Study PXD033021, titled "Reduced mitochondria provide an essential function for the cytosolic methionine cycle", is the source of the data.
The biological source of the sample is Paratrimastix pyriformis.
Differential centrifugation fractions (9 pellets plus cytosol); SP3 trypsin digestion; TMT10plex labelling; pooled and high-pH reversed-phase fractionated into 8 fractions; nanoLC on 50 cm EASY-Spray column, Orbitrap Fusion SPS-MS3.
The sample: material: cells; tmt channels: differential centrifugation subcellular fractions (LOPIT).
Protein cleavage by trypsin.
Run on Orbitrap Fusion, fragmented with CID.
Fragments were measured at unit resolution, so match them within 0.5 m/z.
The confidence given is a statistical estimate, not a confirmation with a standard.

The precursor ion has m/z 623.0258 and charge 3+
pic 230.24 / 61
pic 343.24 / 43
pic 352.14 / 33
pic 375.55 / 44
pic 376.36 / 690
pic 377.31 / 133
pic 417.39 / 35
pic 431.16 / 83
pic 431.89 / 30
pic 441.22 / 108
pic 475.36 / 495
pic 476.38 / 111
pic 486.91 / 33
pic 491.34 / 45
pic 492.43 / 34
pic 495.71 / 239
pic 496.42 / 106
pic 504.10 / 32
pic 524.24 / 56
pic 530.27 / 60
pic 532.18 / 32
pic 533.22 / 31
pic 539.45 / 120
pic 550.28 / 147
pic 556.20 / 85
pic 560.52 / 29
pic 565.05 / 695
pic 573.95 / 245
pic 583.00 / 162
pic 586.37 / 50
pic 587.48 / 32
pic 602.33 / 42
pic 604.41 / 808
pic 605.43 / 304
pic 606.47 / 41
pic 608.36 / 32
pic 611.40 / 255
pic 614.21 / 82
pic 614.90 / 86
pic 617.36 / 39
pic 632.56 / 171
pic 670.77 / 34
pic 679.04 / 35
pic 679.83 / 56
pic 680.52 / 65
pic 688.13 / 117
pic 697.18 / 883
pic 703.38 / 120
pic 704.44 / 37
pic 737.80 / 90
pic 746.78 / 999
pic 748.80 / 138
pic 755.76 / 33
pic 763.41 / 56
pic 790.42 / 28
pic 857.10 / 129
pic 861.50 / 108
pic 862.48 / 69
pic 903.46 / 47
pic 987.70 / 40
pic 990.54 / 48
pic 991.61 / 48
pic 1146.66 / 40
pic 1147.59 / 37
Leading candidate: [TMT6plex]-W[Trp->Kynurenin]QSLIESSVEVK[TMT6plex], probability 0.80
Fragment assignments:
376.36,y1
377.31,y1+i
475.36,y2
476.38,y2+i
486.91,b6-H2O(2+)
495.71,b6(2+)
539.45,b7(2+)
560.52,y8(2+)
573.95,b8-H2O(2+)
583.00,b8(2+)
586.37,y3-H2O
604.41,y3
605.43,y3+i
632.56,b9(2+)
688.13,b10-H2O(2+)
697.18,b10(2+)
703.38,y4
704.44,y4+i
746.78,b11(2+)
790.42,y5
861.50,b5
862.48,b5+i
990.54,b6
1146.66,b8-H2O